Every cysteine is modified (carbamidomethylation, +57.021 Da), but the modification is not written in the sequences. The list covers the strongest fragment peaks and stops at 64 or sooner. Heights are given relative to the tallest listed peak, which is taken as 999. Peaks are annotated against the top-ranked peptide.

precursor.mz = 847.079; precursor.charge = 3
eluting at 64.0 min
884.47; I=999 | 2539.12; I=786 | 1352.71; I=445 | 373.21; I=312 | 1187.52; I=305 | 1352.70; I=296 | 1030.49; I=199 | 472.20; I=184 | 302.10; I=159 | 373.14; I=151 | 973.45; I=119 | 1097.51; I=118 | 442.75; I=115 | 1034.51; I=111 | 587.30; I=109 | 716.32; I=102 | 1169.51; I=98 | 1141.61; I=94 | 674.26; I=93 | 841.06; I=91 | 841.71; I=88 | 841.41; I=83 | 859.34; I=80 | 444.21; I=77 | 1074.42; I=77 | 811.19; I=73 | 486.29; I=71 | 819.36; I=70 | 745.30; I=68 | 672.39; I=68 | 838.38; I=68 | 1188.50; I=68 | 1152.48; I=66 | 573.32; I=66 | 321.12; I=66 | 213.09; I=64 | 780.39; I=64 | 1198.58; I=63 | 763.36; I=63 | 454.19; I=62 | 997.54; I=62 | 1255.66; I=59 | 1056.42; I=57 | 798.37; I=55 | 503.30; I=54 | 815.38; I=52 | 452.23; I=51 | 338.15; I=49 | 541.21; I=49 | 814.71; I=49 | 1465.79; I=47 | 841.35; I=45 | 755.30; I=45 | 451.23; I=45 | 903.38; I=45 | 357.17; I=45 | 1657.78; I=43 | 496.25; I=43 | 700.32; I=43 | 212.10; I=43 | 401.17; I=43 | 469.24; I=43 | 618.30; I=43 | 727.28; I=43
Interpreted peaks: 373.21 y3 +PEK; 486.29 y4 +L; 573.32 y5 +S; 672.39 y6 +V; 884.47 y8 +PD; 442.75 y8++; 997.54 y9 +L; 1141.61 y11 +GS; 1255.66 y12 +N; 1352.71 y13 +P; 1465.79 y14 +L; 1034.51 y20++; 302.10 b3 +ADD; 373.14 b4 +A; 472.20 b5 +V; 674.26 b7 +SD; 745.30 b8 +A; 859.34 b9 +N; 1074.42 b11 +TN; 1187.52 b12 +L; 454.19 b5-H2O; 727.28 b8-H2O; 1056.42 b11-H2O; 1169.51 b12-H2O; 444.21 a5; 841.06 p-H2O+++; 841.41 p-NH3+++; 212.10 int PN; 213.09 int PD; 469.24 int PNGSL
Putative peptide: ADDAVSDANTNLPNGSLPDVSLPEK
Conf.: 0.99
Close rivals: nothing close
Elemental formula: C106H171N29O43; Calculated mass: 2538.2086 Da; Intensity explained: 57%; Bond coverage: 16 of 24; Measured neutral mass: 2538.215 Da

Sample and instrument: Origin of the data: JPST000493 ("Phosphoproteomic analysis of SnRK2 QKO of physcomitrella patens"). Sample conditions: organism: Physcomitrella patens. Digestion: trypsin. These spectra were measured on TripleTOF 5600.